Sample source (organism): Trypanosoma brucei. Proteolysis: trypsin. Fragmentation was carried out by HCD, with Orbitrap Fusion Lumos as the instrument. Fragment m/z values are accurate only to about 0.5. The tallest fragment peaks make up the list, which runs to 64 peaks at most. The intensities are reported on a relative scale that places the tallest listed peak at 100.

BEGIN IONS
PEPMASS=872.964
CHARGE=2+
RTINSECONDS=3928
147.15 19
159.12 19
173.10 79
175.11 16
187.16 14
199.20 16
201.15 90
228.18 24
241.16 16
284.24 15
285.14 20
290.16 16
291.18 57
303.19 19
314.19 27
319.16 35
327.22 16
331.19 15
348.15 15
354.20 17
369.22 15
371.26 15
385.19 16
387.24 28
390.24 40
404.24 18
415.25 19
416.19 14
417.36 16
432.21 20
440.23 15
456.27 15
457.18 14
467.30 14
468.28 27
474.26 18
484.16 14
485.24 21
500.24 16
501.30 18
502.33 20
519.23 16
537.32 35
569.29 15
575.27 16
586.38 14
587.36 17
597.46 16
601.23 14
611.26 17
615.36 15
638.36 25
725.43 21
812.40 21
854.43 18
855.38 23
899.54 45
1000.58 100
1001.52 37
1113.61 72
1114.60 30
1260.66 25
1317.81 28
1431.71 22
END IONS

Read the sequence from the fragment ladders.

The precursor ion (m/z 872.964, charge 2+) has a neutral mass of 1743.913 Da.

y ladder (C-terminus first), start = water + proton (19.018):
y1 147.15: +128.13 = K/Q
y3 291.18: +144.03 = a gap that could be G + S
y4 390.24: +99.06 = V
y5 537.32: +147.08 = F
y6 638.36: +101.04 = T
y7 725.43: +87.07 = S
y8 812.40: +86.97 = S
y9 899.54: +87.14 = S
y10 1000.58: +101.04 = T
y11 1113.61: +113.03 = L/I
y12 1260.66: +147.05 = F
y13 1317.81: +57.15 = G
y14 1431.71: +113.90 = N
Final y -> MH+: 313.21 = a gap that this step does not resolve

With a proton (1.007) as the starting point, the b ladder from the N-terminus reads:
b2 201.15: +200.14 = a gap that could be A + E, or L/I + S, or T + V
b3 314.19: +113.04 = L/I
b5 485.24: +171.05 = a gap that could be G + N

What the steps support is {200.14}LNGFLTSSSTFV{144.03}(K/Q); they leave the rest open. Each L may be isoleucine.

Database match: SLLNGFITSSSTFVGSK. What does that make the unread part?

SL weighs 200.116, for the gap of 200.14.
GS weighs 144.053, for the gap of 144.03.
Peptide mass: 1743.904 Da (calculated).

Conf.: 0.99
Assigned peaks:
mz,ion
147.15,y1
173.10,a2
201.15,b2
291.18,y3
314.19,b3
390.24,y4
467.30,b5-H2O
468.28,b5-NH3
485.24,b5
537.32,y5
615.36,b6-NH3
638.36,y6
725.43,y7
812.40,y8
899.54,y9
1000.58,y10
1001.52,y10 isotope
1113.61,y11
1114.60,y11 isotope
1260.66,y12
1317.81,y13
1431.71,y14